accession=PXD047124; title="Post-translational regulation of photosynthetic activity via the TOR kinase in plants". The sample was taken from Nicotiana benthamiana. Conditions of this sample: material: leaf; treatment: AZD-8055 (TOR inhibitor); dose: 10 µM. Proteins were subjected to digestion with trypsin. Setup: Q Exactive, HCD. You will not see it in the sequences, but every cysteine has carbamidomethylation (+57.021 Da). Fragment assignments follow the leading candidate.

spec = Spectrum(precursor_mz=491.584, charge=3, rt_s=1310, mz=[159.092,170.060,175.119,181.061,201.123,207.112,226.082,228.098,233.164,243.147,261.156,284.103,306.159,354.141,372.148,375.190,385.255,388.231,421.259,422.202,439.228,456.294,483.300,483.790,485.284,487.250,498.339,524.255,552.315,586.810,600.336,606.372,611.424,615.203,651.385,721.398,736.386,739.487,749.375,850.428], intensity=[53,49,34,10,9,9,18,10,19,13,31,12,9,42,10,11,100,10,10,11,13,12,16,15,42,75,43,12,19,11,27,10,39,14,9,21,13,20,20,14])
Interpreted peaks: y2 +NK at 261.156; y4 +PE at 487.250; y5 +I at 600.336; y7++ +LK at 421.259; y10++ +SED at 586.810; y2-H2O at 243.147; b2-NH3 at 284.103; b5-NH3 at 615.203; imm(W) at 159.092
Peptide call: WNSEDLKIPENK
Conf.: 0.90
Alternatives: none
Mods: none | Theoretical neutral mass: 1471.7307 Da | Intensity explained: 27% | Residues the ladder does not order: W1-N2, S3-D5, L6-K7, P9-E10, N11-K12